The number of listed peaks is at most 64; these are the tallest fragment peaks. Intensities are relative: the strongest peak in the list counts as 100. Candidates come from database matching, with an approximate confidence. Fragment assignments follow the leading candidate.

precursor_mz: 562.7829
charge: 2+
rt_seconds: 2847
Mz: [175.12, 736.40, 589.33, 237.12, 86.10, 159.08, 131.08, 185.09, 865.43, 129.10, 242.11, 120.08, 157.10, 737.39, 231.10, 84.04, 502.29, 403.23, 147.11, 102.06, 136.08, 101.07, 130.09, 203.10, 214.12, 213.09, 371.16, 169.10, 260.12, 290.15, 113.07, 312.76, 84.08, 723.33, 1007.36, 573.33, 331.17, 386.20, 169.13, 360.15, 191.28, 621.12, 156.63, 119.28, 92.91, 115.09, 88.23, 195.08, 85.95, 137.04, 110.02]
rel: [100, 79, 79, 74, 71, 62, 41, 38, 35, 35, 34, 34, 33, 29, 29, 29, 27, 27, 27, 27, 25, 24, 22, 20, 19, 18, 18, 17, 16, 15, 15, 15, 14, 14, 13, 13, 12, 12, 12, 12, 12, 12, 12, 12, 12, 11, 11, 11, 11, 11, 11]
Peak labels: Imm-E-H2O at 84.04; Imm-L/I at 86.10; Imm-E at 102.06; Imm-F at 120.08; a2 at 131.08; b2 at 159.08; y1 at 175.12; int(TE-CO) at 203.10; int(TE-H2O) at 213.09; int(TE) at 231.10; b3-H2O at 242.11; b3 at 260.12; y2 at 290.15; b4-H2O at 371.16; y3-NH3 at 386.20; y3 at 403.23; y4 at 502.29; y5 at 589.33; y6 at 736.40; y7 at 865.43
Candidate: TGTEFSVLDR - almost certain
PTMs: none | Elemental formula: C48H77N13O18 | Monoisotopic mass: 1123.5510 Da | Precursor mass error: +0.3 ppm | Backbone bonds with an ion: 8 of 9 | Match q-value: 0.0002 | Taxon: Nitrospira moscoviensis

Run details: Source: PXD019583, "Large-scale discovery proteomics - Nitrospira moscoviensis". Sample from Nitrospira moscoviensis. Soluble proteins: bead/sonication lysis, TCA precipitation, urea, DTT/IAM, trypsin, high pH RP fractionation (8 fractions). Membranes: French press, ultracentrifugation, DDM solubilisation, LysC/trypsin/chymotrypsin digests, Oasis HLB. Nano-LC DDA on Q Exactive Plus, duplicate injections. Experimental condition: run type: fraction series; strain: M-1; genome: NZ_CP011801.1; material: cells; medium: NOB mineral salts medium with nitrite; setting: membrane bioreactor, steady state; extract: soluble protein fraction, high pH reversed-phase fractionated; fraction: high pH fraction 2. The proteins underwent trypsin digestion.